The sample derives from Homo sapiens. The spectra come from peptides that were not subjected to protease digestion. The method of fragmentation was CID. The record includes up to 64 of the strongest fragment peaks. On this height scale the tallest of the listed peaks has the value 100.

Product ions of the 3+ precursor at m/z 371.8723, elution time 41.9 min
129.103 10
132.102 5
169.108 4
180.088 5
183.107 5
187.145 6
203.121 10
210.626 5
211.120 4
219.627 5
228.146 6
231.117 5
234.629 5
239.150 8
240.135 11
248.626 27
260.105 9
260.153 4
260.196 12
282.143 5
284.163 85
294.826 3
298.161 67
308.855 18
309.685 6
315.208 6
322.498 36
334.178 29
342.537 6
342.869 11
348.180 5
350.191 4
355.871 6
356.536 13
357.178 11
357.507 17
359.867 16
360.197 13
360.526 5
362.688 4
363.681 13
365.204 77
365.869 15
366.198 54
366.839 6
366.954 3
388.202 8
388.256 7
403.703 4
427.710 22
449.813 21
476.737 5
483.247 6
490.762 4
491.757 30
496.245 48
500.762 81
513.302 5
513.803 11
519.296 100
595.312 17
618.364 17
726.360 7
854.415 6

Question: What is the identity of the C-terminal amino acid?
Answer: Leucine or isoleucine, written L/I.

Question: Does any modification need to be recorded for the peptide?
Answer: Nope.

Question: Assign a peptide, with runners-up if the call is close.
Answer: ARHMVMQKL (prob. 99%)

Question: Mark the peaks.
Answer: 132.102 y1 | 183.107 b3^2+ | 203.121 internal-MV-CO | 211.120 b2-NH3 | 228.146 b2 | 231.117 internal-MV | 248.626 b4^2+ | 260.105 internal-MQ | 260.153 y4^2+ | 260.196 y2 | 298.161 b5^2+ | 309.685 y5^2+ | 348.180 b3-NH3 | 363.681 b6^2+ | 365.204 b3 | 365.869 precursor-H2O^3+ | 366.198 precursor-NH3^3+ | 388.202 internal-MQK | 388.256 y3 | 427.710 b7^2+ | 483.247 b8-NH3^2+ | 491.757 b8^2+ | 496.245 b4 | 519.296 y4 | 595.312 b5 | 618.364 y5 | 726.360 b6 | 854.415 b7

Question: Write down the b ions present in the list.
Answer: b2, b3, b4, b5, b6, b7 and b8.

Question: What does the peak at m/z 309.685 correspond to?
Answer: Ion y5^2+ is the peak at m/z 309.685: the last 5 residues (VMQKL), charge 2+.

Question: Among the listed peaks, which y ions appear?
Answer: y1, y2, y3, y4 and y5.

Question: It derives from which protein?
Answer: Poly(U)-binding-splicing factor PUF60 (PUF60, Q9UHX1), residues 447 to 455.